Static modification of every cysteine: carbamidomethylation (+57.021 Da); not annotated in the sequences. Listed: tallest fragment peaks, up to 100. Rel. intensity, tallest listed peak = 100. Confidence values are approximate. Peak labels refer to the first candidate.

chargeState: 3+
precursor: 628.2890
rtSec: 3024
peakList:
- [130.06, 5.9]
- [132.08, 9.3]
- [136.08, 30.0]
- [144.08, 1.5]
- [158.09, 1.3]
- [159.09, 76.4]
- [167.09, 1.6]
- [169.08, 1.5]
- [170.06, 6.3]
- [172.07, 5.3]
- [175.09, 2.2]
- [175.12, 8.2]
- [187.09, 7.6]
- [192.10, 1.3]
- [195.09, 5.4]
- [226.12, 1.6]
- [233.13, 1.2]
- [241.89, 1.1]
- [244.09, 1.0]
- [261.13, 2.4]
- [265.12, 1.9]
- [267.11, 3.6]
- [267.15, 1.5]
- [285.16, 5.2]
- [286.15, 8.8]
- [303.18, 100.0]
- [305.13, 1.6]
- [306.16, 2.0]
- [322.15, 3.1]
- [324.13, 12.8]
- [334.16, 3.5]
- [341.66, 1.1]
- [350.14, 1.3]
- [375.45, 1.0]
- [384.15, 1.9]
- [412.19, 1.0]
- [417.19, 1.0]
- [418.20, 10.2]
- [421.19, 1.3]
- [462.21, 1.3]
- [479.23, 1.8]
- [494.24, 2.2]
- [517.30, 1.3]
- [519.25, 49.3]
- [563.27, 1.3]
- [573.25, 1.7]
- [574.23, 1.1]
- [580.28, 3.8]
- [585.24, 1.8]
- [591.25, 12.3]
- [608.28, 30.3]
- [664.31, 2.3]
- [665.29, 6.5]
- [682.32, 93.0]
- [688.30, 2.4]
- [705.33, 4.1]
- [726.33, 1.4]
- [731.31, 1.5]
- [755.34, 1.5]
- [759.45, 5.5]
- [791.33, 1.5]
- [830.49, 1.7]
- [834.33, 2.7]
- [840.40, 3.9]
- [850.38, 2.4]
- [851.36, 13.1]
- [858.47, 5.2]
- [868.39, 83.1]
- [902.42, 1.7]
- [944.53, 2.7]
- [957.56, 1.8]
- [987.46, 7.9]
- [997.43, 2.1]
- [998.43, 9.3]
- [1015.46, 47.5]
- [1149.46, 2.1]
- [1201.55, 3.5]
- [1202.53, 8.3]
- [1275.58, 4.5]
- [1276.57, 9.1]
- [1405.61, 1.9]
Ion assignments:
175.12  y1 +R
303.18  y2 +Q
418.20  y3 +D
519.25  y4 +T
682.32  y5 +Y
341.66  y5(2+)
1275.58  y9
172.07  b2 +NG
479.23  b5 +IGH
608.28  b6 +E
705.33  b7 +P
868.39  b8 +Y
1015.46  b9 +F
1201.55  b10 +W
158.09  y1-NH3
286.15  y2-NH3
664.31  y5-H2O
665.29  y5-NH3
462.21  b5-NH3
591.25  b6-NH3
688.30  b7-NH3
850.38  b8-H2O
998.43  b9-NH3
144.08  a2
840.40  a8
987.46  a9
167.09  int. GH-CO
195.09  int. GH
233.13  int. PY-CO
244.09  int. DQ
261.13  int. PY
265.12  int. YT
267.11  int. HE
306.16  int. FW-CO
324.13  int. GHE
334.16  int. FW
136.08  Y immonium
159.09  W immonium
Call: NGIGHEPYFWYTDQR
Match confidence: 99%
Modifications: none
Theoretical neutral mass: 1881.8434 Da
Error: +0.9 ppm
Bonds covered: 11 of 14
From protein: asparagine--tRNA ligase (SMACR_02218, A0A8S8ZUV0)
Residues the ladder does not order: N1-G2, I3-H5

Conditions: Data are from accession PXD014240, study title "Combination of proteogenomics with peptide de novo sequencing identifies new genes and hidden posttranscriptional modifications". The specimen is from Sordaria macrospora. The sample: strain: R19027 (wild type); genotype: wild type; genome: PRJNA391581; material: mycelium; time: 7 days; medium: BMM liquid medium; method: trypsin digestion, pH 8. The protease used was trypsin.